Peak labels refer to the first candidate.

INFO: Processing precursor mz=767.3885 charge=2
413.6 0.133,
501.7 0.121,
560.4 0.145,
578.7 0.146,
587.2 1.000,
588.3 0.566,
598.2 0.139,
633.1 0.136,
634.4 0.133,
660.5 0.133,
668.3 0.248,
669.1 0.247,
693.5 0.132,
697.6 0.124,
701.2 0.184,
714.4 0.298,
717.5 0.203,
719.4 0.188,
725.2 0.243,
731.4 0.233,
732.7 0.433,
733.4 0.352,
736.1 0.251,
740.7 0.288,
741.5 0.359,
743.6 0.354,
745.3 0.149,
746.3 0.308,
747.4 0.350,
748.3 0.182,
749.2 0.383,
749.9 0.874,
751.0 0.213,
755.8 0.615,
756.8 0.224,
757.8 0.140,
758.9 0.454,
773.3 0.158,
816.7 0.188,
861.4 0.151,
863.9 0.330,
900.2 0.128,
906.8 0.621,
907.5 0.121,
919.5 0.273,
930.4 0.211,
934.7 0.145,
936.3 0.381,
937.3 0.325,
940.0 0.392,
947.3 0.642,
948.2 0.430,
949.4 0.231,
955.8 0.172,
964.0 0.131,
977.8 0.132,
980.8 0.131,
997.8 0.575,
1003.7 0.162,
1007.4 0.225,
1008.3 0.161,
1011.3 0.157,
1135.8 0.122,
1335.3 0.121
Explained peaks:
| m/z | ion |
|---|---|
| 587.2 | y5 |
| 773.3 | y6 +W |
| 936.3 | y7 +Y |
| 1007.4 | y8 +A |
| 1335.3 | y11 +EAQ |
| 668.3 | y11²⁺ |
| 598.2 | b6 |
| 947.3 | b8 +YW |
| 930.4 | b8-NH3 |
| 948.2 | b8 13C |
| 1008.3 | y8 13C |
Plausible peptides:
1. VVEAQAYWPDSLR, very high
PTMs: none
Calculated mass: 1532.7623 Da
Intensity explained: 21%
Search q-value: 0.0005
Order taken from the database: E3-Q5, P9-R13

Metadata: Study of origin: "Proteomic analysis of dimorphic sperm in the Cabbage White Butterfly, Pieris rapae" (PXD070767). Sampled organism(s): Pieris rapae rapae. Sample details: health: wild-caught adult male. The enzyme used for digestion was trypsin. Tandem mass spectra were obtained on Orbitrap Fusion Lumos by means of CID fragmentation. MS2 resolution: low (0.5 m/z tolerance).